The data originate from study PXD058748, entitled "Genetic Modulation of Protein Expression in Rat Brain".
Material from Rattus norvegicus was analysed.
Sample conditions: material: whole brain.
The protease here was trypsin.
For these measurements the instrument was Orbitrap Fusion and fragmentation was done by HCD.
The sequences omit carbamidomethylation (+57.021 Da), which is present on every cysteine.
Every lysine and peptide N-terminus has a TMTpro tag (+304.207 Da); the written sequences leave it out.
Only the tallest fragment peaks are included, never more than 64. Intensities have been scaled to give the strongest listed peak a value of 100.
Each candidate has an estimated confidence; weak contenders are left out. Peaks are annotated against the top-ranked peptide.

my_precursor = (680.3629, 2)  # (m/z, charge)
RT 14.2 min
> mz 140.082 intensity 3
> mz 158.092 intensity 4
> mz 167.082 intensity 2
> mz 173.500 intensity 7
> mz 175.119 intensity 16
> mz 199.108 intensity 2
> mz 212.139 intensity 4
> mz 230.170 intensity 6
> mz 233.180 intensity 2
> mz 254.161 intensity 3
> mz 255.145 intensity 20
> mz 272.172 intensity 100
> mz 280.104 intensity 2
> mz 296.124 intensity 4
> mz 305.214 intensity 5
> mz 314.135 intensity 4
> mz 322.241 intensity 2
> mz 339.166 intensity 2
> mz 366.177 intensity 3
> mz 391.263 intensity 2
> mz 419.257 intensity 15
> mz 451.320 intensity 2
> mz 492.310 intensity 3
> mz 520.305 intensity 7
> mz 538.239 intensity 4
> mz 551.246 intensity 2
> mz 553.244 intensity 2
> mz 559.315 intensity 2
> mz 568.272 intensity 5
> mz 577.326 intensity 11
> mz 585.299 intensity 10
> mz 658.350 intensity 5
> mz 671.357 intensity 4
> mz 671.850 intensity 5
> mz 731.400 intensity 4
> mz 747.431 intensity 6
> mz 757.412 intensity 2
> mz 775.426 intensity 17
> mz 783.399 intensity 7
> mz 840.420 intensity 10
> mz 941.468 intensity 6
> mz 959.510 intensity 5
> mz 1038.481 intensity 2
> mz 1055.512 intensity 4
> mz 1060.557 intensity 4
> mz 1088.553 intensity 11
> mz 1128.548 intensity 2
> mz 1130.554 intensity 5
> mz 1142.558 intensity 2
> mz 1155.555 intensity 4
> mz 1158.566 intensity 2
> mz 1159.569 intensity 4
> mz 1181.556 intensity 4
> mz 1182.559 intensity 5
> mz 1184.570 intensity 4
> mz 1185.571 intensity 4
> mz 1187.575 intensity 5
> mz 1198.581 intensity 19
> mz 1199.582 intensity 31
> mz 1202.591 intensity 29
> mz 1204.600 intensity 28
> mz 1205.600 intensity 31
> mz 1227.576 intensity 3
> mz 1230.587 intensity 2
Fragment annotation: y1 175.119 | y2 272.172 | y5 585.299 | y7 783.399 | y8 840.420 | y9 941.468 | b1 419.257 | b2 520.305 | b3 577.326 | b5 775.426 | b7 959.510 | b8 1088.553 | y1-NH3 158.092 | y2-H2O 254.161 | y2-NH3 255.145 | y5-NH3 568.272 | b3-H2O 559.315 | b5-H2O 757.412 | a1 391.263 | a2 492.310 | a5 747.431 | a8 1060.557 | precursor-H2O++ 671.357 | precursor-NH3++ 671.850 | internal PT 199.108 | internal PSE-H2O 296.124 | internal PSE 314.135 | whole tag 305.214
Possible sequences:
#1 NTGPTPSEPR - near certain
Molecular formula: C51[13C]7H95N15[15N]2O20
Precursor error: -0.2 ppm
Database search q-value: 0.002
From protein: Phosphatidylinositol 4,5-bisphosphate 5-phosphatase A (Inpp5j, Q9JMC1)
Taxon: Rattus norvegicus
Order not fixed by the main ion series: P4-T5, P6-S7